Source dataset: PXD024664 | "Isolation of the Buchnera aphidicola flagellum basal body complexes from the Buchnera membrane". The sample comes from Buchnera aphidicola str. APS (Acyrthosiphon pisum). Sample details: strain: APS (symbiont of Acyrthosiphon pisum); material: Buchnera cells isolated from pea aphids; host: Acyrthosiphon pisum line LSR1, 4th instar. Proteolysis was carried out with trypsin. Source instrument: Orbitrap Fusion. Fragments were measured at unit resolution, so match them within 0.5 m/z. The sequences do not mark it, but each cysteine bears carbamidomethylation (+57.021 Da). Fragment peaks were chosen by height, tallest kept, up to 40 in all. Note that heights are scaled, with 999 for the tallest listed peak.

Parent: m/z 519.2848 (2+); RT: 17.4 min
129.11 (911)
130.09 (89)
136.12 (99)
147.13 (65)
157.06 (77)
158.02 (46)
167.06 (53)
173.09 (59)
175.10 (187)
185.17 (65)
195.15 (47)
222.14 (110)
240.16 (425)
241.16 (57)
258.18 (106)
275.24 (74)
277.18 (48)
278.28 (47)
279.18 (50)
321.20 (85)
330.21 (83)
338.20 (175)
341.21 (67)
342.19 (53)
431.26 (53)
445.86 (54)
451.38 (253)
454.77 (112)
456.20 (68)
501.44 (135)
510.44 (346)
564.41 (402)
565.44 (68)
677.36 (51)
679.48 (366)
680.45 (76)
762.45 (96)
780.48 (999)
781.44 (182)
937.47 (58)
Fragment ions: y1 +R = 175.10; y2 +Y = 338.20; y3 +L = 451.38; y4 +L = 564.41; y5 +D = 679.48; y6 +T = 780.48; y7^2 +K = 454.77; b2 +EK = 258.18; y2-NH3 = 321.20; y6-H2O = 762.45; y7-H2O^2 = 445.86; b2-H2O = 240.16; b3-H2O = 341.21; b4-H2O = 456.20; precursor-H2O^2 = 510.44; Y immonium = 136.12; y4 isotope = 565.44; y5 isotope = 680.45; y6 isotope = 781.44
Matches: {"EKTDLLYR": 0.99}
PTMs: none; Molecular formula: C46H76N12O15; Bond coverage: 7 of 7; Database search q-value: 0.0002; Precursor neutral mass: 1036.555 Da; Order not fixed by the main ion series: none